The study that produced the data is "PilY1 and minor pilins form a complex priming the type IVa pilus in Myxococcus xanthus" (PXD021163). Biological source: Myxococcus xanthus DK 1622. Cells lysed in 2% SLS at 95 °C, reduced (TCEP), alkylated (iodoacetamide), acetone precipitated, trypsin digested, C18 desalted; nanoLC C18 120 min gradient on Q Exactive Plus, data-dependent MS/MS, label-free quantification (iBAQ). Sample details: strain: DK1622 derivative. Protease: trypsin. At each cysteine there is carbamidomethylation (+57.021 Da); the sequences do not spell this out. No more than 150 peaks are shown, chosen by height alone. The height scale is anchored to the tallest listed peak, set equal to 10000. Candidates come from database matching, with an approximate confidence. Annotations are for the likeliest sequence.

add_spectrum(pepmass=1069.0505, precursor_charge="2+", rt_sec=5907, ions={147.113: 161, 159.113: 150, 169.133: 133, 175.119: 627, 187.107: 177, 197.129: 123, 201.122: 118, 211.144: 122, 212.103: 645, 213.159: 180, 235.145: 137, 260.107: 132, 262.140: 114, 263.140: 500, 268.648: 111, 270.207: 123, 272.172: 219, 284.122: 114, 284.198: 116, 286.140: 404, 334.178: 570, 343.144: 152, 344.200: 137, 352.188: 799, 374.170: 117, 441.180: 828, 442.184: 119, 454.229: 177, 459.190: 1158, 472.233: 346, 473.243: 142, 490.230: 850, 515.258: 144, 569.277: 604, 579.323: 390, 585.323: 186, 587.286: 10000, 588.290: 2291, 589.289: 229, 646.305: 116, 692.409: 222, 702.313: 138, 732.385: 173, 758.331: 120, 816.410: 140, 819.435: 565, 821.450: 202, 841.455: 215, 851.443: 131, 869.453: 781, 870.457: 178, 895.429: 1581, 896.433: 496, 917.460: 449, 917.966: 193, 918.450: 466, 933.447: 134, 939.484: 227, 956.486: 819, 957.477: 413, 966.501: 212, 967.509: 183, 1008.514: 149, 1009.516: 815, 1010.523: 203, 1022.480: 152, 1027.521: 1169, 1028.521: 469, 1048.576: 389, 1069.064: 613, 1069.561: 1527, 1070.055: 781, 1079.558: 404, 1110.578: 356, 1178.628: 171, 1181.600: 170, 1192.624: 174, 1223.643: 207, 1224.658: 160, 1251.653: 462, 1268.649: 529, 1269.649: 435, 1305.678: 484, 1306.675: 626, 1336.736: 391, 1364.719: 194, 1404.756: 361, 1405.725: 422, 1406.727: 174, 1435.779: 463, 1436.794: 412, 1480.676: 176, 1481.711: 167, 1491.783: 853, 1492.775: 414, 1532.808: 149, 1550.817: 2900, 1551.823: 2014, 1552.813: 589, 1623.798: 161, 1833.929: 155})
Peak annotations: 147.113 [y1+ +K]; 262.140 [y2+ +D]; 490.230 [y4+ +PM]; 587.286 [y5+ +P]; 702.313 [y6+ +D]; 1110.578 [y10+]; 1181.600 [y11+ +A]; 1268.649 [y12+ +S]; 1405.725 [y13+ +H]; 187.107 [b2+ +SV]; 472.233 [b5+ +LGD]; 585.323 [b6+ +I]; 732.385 [b7+ +F]; 869.453 [b8+ +H]; 956.486 [b9+ +S]; 1027.521 [b10+ +A]; 1223.643 [b12+ +PV]; 1336.736 [b13+ +L]; 1435.779 [b14+ +V]; 1550.817 [b15+ +D]; 569.277 [y5-H2O+]; 1251.653 [y12-NH3+]; 454.229 [b5-H2O+]; 851.443 [b8-H2O+]; 1009.516 [b10-H2O+]; 1532.808 [b15-H2O+]; 159.113 [a2+]; 841.455 [a8+]; 169.133 [int. PV-CO]; 197.129 [int. PV]; 213.159 [int. VL]; 286.140 [int. LGD]; 441.180 [int. DPPM]; 442.184 [int. DPPM M+1]; 588.290 [y5+ M+1]; 589.289 [y5+ M+2]; 870.457 [b8+ M+1]; 1010.523 [b10-H2O+ M+1]; 1028.521 [b10+ M+1]; 1269.649 [y12+ M+1]; 1406.727 [y13+ M+1]; 1436.794 [b14+ M+1]; 1551.823 [b15+ M+1]; 1552.813 [b15+ M+2]
Plausible peptides: {"SVLGDIFHSAPVLVDPPMDK": 0.99}
Mass error: -2.8 ppm
Matched intensity: 61%
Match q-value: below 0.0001
Neutral mass: 2136.086 Da
Order not fixed by the main ion series: S1-V2, L3-D5, P11-V12, P17-M18